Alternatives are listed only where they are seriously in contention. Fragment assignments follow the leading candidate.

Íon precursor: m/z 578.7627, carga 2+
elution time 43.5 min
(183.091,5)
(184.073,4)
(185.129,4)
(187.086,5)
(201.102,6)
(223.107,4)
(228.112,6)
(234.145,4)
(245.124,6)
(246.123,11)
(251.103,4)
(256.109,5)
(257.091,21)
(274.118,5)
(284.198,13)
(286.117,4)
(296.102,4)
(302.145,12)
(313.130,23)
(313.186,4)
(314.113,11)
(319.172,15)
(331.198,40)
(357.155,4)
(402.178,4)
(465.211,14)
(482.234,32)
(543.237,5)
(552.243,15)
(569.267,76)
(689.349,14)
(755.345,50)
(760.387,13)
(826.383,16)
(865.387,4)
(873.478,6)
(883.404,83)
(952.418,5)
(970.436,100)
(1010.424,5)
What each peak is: 223.107 = internal-SY-CO, 245.124 = y2-NH3, 246.123 = a2, 251.103 = internal-SY, 256.109 = b2-H2O, 274.118 = b2, 302.145 = y3-NH3, 313.130 = b3-H2O, 319.172 = y3, 402.178 = b4, 465.211 = y4-NH3, 482.234 = y4, 552.243 = y5-NH3, 569.267 = y5, 755.345 = y6, 826.383 = y7, 865.387 = y8-H2O, 883.404 = y8, 952.418 = y9-H2O, 970.436 = y9
Peptide matches:
#1 WSGAWSYGSR 99%
Molecular formula: C53H69N15O15
Explained intensity: 73%
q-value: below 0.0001
Precursor neutral mass: 1155.511 Da

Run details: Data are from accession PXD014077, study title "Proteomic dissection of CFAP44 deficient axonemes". The sample was prepared from Leishmania mexicana MHOM/GT/2001/U1103. Recorded for this sample: strain: MHOM/GT/2001/U1103 Cas9 T7; material: flagellar skeletons (axonemes) of promastigotes; genotype: parental (Cas9 T7); extract: detergent- and salt-insoluble flagellar skeleton fraction. Enzyme used for proteolysis: trypsin. Acquired on Q Exactive with HCD.